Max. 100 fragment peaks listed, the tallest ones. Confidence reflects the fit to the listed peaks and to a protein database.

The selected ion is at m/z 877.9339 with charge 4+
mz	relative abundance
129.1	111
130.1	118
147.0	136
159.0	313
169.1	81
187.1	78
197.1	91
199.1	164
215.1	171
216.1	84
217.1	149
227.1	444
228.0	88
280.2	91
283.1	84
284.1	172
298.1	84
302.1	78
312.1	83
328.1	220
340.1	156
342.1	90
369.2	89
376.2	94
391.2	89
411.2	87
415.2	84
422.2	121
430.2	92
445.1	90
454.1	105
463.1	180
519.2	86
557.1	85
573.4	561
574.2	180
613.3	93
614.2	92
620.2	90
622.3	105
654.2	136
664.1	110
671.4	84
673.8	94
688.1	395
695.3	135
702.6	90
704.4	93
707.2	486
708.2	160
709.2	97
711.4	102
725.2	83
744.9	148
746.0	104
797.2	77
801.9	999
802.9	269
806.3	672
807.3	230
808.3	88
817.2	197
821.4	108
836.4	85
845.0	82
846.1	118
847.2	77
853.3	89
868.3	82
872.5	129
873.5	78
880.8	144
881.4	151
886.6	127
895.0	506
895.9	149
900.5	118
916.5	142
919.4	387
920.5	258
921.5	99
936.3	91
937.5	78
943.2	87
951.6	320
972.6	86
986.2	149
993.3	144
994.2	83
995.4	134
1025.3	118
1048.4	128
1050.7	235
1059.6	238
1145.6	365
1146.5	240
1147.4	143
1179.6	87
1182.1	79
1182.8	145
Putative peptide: SKSDQLFHNGLFIDWLSEMDPEIVSTQLMK
How sure: 99%
Alternative assignments: none
Modified residues: none; Calculated monoisotopic mass: 3507.7054 Da; Error: +0.3 ppm; Intensity explained: 38%; Bond coverage: 12 of 29; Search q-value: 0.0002; Precursor neutral mass: 3507.706 Da; Order taken from the database: S1-F12, I13-D14, S17-D20, I23-V24, L28-M29
Assigned peaks:
147.0 → y1
159.0 → imm(W)
391.2 → y3
519.2 → y4
573.4 → y10 2+
620.2 → y5
688.1 → b12 2+
707.2 → y6
708.2 → y6 M+1
801.9 → b14 2+
806.3 → b7 or y7
895.0 → b15 2+
919.4 → y8
920.5 → y8 M+1
951.6 → b16 2+
1048.4 → y9
1145.6 → y10
1146.5 → y10 M+1

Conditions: Species in the dataset: Drosophila melanogaster and Homo sapiens. Proteolysis was carried out with trypsin. The spectra were recorded on Orbitrap Fusion. The fragment scans are low resolution (about ±0.5 m/z).